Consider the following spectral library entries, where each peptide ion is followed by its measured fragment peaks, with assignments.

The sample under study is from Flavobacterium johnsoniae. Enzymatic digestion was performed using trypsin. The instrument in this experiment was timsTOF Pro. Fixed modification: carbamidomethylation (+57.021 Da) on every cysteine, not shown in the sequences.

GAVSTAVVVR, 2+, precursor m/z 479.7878
[
242.115 [1.3%]
257.157 [3.0%]
260.127 [1.2%]
270.147 [2.3%]
272.156 [1.1%]
274.187 [1.0%] [y2]
315.166 [1.6%] [b4]
331.197 [1.6%]
341.182 [1.0%]
348.214 [1.7%]
356.227 [1.8%] [y3-17]
359.194 [2.2%] [int. AVST]
373.256 [7.6%] [y3]
380.189 [1.1%]
422.246 [1.1%]
440.250 [1.1%]
451.231 [1.1%]
458.262 [2.5%]
471.285 [1.7%]
472.325 [17.5%] [y4]
543.361 [29.7%] [y5]
593.310 [1.7%]
600.387 [1.7%]
626.399 [2.2%] [y6-18]
644.409 [38.0%] [y6]
651.401 [1.5%]
687.421 [1.3%]
695.421 [16.1%]
705.360 [1.4%]
713.427 [6.5%] [y7-18]
731.440 [100.0%] [y7]
741.424 [4.1%]
786.479 [1.0%]
794.493 [2.2%]
830.507 [13.1%] [y8]
903.468 [1.1%]
]
Match confidence: 0.99

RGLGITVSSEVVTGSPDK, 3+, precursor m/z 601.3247
[
300.117 [8.7%] [int. SPD]
340.223 [11.1%]
347.206 [34.3%]
359.191 [19.3%] [y3]
383.736 [9.0%] [b8-18^2+]
384.236 [10.4%] [b4]
446.228 [14.7%] [y4]
447.223 [9.5%]
460.287 [44.0%]
461.189 [11.1%]
478.278 [9.5%]
483.254 [11.1%]
490.162 [10.0%]
496.539 [10.7%]
503.248 [35.9%] [y5]
518.548 [12.4%]
524.213 [11.8%]
527.201 [13.3%]
531.326 [40.8%]
533.219 [14.3%]
547.231 [11.0%]
552.897 [15.9%]
576.243 [11.1%]
578.231 [16.0%]
580.357 [23.9%] [b6-18]
596.256 [16.0%]
598.363 [44.6%] [b6]
603.242 [11.2%]
604.295 [90.4%] [y6]
627.737 [13.9%]
644.205 [14.7%]
646.350 [53.2%]
669.445 [13.3%] [a7]
674.287 [12.6%]
676.256 [8.3%]
697.431 [34.9%] [b7]
699.701 [12.5%]
703.363 [100.0%] [y7]
728.254 [11.1%]
774.404 [10.7%]
784.469 [42.7%] [b8]
802.433 [52.9%] [y8]
831.437 [29.4%]
871.507 [10.6%] [b9]
931.460 [11.9%] [y9]
982.540 [47.3%] [b10-18]
1000.534 [41.0%] [b10]
1019.527 [9.0%]
1049.430 [25.9%]
1099.616 [16.0%] [b11]
1105.537 [15.9%] [y11]
1106.452 [25.9%]
1163.492 [28.6%]
1285.538 [35.2%]
1396.567 [9.3%]
1433.576 [10.6%]
1487.618 [17.4%]
1490.094 [20.5%]
1532.634 [35.3%]
1559.660 [24.0%]
1655.672 [20.5%]
1699.701 [65.5%]
1787.750 [38.1%]
1788.753 [68.8%]
]
Match confidence: 0.99

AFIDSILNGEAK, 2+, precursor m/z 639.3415
[
219.113 [5.0%] [b2]
229.117 [2.5%] [int. ID]
258.108 [5.1%] [int. GEA]
294.156 [2.3%]
316.149 [3.8%] [int. IDS]
335.144 [2.6%]
344.182 [2.8%]
379.234 [2.1%]
384.209 [2.3%]
387.183 [4.3%] [y4-17]
401.239 [3.2%]
404.205 [11.9%]
411.225 [4.7%]
414.189 [2.9%]
421.175 [3.7%]
445.202 [2.4%]
447.224 [2.9%] [b4]
483.246 [2.5%]
506.266 [3.7%] [a5]
511.294 [3.2%]
516.239 [5.2%] [b5-18]
518.258 [28.8%] [y5]
521.285 [3.9%] [y10-18^2+]
529.235 [2.6%]
530.290 [2.7%] [y10^2+]
534.259 [6.6%] [b5]
545.302 [2.3%]
548.310 [2.7%]
575.303 [3.7%]
598.317 [2.3%]
600.292 [4.0%]
604.323 [2.7%]
608.341 [4.0%]
615.311 [3.3%]
619.340 [4.4%]
621.348 [4.8%]
629.330 [3.9%] [b6-18]
631.340 [59.6%] [y6]
647.349 [4.4%] [b6]
661.332 [3.0%]
663.384 [4.4%]
696.326 [2.3%]
721.436 [3.9%]
739.408 [2.6%]
744.425 [24.5%] [y7]
746.431 [3.6%]
754.426 [2.4%]
817.460 [3.5%]
831.463 [39.1%] [y8]
836.451 [3.2%]
874.431 [2.5%]
928.463 [4.5%] [y9-18]
946.483 [100.0%] [y9]
957.470 [2.3%]
965.498 [5.0%]
1035.602 [3.8%]
1059.571 [42.2%] [y10]
1063.582 [2.3%]
1069.577 [3.7%]
1145.644 [2.5%]
1171.648 [2.2%]
1179.635 [2.6%]
1223.632 [4.3%]
1279.533 [3.1%]
]
Match confidence: 0.99

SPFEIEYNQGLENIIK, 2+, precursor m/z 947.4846
[
461.200 [6.5%] [b4]
487.321 [6.2%] [y4]
574.287 [7.6%] [b5]
598.352 [1.2%] [y5-18]
616.368 [1.7%] [y5]
670.303 [1.0%]
703.329 [9.4%] [b6]
706.300 [1.0%]
786.472 [3.8%] [y7]
804.886 [1.0%]
866.394 [2.0%] [b7]
909.456 [1.0%]
917.438 [1.1%]
930.439 [1.5%]
938.973 [5.0%] [p-17^2+]
1028.582 [5.5%] [y9]
1191.641 [6.7%] [y10]
1320.646 [1.1%]
1433.742 [1.8%] [y12]
1694.891 [2.0%]
1709.852 [2.8%] [y14]
1763.887 [1.5%]
1808.925 [1.9%]
1877.907 [3.0%]
1893.959 [100.0%] [p]
1896.971 [4.6%]
]
Match confidence: 0.99

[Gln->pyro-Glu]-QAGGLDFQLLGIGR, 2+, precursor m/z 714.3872
[
219.150 [11.6%]
232.132 [7.6%]
251.128 [4.9%]
269.122 [9.8%]
286.128 [4.1%]
296.124 [3.9%]
297.118 [28.0%] [b4]
319.172 [4.6%]
338.177 [6.6%]
343.160 [6.9%] [int. GGLD]
345.210 [6.7%]
362.205 [5.7%]
366.142 [5.2%]
370.232 [5.7%] [y7-17^2+]
373.150 [6.1%]
382.209 [22.8%] [a5]
384.233 [4.3%] [y4-18]
402.247 [65.2%] [y4]
404.182 [4.3%]
410.203 [25.3%] [b5]
423.727 [5.3%]
456.245 [3.8%]
459.226 [6.0%]
461.198 [5.6%]
498.300 [6.7%] [y5-17]
507.231 [11.0%]
515.332 [51.1%] [y5]
525.234 [100.0%] [b6]
579.252 [3.8%]
597.281 [6.2%]
618.289 [12.2%]
628.415 [58.3%] [y6]
645.314 [8.1%]
671.311 [7.4%]
672.295 [41.7%] [b7]
674.313 [10.5%]
689.346 [7.8%]
696.868 [3.9%]
697.470 [4.6%]
718.391 [5.9%]
739.454 [11.7%] [y7-17]
756.475 [62.5%] [y7]
798.354 [4.1%]
800.367 [32.1%] [b8]
812.500 [19.4%]
831.478 [11.7%]
840.509 [4.9%]
885.522 [5.7%]
895.428 [8.7%] [b9-18]
903.539 [92.2%] [y8]
913.434 [30.5%] [b9]
915.452 [13.1%]
956.463 [3.8%]
974.036 [7.9%]
984.421 [4.1%]
993.472 [4.8%]
1018.570 [71.6%] [y9]
1026.592 [5.4%]
1028.559 [5.5%]
1072.547 [3.8%]
1091.513 [7.0%]
1181.614 [13.2%]
1269.624 [5.7%]
1887.128 [16.5%]
]
Match confidence: 0.99